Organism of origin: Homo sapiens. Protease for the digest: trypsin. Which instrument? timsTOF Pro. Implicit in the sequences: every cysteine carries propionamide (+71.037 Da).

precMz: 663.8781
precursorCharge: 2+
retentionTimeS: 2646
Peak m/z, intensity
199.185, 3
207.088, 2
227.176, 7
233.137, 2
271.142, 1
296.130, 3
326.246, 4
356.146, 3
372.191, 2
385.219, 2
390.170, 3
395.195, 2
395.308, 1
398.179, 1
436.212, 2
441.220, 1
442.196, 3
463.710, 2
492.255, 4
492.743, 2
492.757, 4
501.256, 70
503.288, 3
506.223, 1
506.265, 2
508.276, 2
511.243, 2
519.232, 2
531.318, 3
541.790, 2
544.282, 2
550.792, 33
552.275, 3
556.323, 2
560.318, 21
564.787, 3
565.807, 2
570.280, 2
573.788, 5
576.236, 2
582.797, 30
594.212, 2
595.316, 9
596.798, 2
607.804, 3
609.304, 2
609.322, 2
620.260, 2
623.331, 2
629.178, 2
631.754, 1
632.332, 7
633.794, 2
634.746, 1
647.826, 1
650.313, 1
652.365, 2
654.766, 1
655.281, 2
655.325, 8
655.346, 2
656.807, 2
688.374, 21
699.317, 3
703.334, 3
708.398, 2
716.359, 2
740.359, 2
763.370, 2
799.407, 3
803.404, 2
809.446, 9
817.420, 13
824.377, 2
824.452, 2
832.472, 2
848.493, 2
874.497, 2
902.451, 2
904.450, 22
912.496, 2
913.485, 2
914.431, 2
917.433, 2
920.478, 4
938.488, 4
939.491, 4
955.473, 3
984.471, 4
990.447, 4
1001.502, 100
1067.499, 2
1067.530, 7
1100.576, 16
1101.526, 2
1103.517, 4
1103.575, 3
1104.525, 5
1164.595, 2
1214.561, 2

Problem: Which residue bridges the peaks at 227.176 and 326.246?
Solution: The gap is 99.070, which matches valine (V), residue mass 99.068.

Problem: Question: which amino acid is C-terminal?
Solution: R, that is, arginine.

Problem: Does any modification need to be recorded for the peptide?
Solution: Nope.

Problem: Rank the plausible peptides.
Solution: LIVPSEQGGALSR - 0.99

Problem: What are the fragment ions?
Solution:
ion	m/z
y10	1001.50
y10^2+	501.26
y11^2+	550.79
y9	904.45
y7	688.37
y6	560.32
y11	1100.58
y8	817.42
b2	227.18
y10-H2O^2+ 13C	492.76
b3	326.25
y10-H2O^2+	492.26
y10-NH3	984.47
y8-H2O	799.41
y5	503.29
int(PSEQ)	442.20
y11-H2O^2+	541.79
y10-NH3^2+	492.74
b8	824.45

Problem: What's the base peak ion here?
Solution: The peak at m/z 1001.502 is y10: the last 10 residues (PSEQGGALSR), charge 1+.

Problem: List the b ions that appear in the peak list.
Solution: b2, b3 and b8.

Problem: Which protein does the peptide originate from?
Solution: AP-3 complex subunit beta-2 (AP3B2, Q13367), residues 585 to 597.